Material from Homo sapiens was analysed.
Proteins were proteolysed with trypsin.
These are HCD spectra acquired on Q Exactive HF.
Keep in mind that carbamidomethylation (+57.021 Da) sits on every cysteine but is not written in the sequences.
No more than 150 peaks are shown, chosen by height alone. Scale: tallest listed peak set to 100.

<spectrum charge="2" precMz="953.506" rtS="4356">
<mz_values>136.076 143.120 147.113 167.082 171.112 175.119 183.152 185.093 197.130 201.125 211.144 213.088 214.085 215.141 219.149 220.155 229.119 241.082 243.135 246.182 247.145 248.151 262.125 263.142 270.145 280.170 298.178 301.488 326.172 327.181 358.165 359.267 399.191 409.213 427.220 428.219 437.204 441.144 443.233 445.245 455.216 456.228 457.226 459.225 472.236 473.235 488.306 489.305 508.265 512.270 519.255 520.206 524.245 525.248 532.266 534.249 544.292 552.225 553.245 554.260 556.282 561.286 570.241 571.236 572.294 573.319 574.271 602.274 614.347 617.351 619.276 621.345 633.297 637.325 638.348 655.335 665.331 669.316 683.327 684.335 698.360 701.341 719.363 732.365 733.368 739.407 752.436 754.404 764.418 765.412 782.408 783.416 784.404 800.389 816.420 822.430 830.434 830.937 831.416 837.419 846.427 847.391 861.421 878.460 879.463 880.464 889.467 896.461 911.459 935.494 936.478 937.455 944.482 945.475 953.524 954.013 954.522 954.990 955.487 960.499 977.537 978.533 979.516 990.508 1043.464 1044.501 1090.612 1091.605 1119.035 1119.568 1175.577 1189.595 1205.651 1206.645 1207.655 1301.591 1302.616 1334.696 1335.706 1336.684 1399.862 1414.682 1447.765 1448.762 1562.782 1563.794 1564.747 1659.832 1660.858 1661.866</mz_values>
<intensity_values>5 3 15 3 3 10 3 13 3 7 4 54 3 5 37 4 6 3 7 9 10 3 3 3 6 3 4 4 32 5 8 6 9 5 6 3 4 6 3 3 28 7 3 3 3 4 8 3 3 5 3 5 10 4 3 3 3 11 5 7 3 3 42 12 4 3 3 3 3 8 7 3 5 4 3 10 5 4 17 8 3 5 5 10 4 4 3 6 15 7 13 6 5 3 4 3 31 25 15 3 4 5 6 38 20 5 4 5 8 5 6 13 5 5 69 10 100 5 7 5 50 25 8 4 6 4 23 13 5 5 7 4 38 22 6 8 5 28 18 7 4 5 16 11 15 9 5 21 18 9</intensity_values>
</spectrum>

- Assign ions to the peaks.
  147.11 (y(1) +K), 246.18 (y(2) +V), 359.27 (y(3) +L), 488.31 (y(4) +E), 617.35 (y(5) +E), 764.42 (y(6) +F), 878.46 (y(7) +N), 977.54 (y(8) +V), 1090.61 (y(9) +I), 1205.65 (y(10) +D), 1334.70 (y(11) +E), 1447.77 (y(12) +L), 1562.78 (y(13) +D), 1659.83 (y(14) +P), 830.43 (y(14)++), 247.15 (b(2) +FV), 459.23 (b(4) +PD), 701.34 (b(6) +LE), 861.42 (y(7)-NH3), 960.50 (y(8)-NH3), 683.33 (b(6)-H2O), 911.46 (b(8)-H2O), 219.15 (a(2)), 944.48 (parent-H2O++), 185.09 (internal PD-CO), 197.13 (internal VP), 201.13 (internal DL-CO), 213.09 (internal PD), 215.14 (internal LE-CO), 229.12 (internal DL), 243.14 (internal LE), 326.17 (internal PDL), 455.22 (internal PDLE), 520.21 (internal NFEE), 570.24 (internal PDLED), 220.16 (a(2) M+1), 248.15 (b(2) M+1), 489.31 (y(4) M+1), 684.34 (b(6)-H2O M+1), 830.94 (y(14)++ M+1), 879.46 (y(7) M+1), 880.46 (y(7) M+2), 978.53 (y(8) M+1), 1206.65 (y(10) M+1), 1207.66 (y(10) M+2), 1335.71 (y(11) M+1), 1448.76 (y(12) M+1), 1563.79 (y(13) M+1)

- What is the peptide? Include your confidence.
  - FVPDLEDIVNFEELVK | 99%

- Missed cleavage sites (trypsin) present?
  It has none.

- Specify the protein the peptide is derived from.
  WASH complex subunit 4 (WASHC4, Q2M389), residues 943 to 958.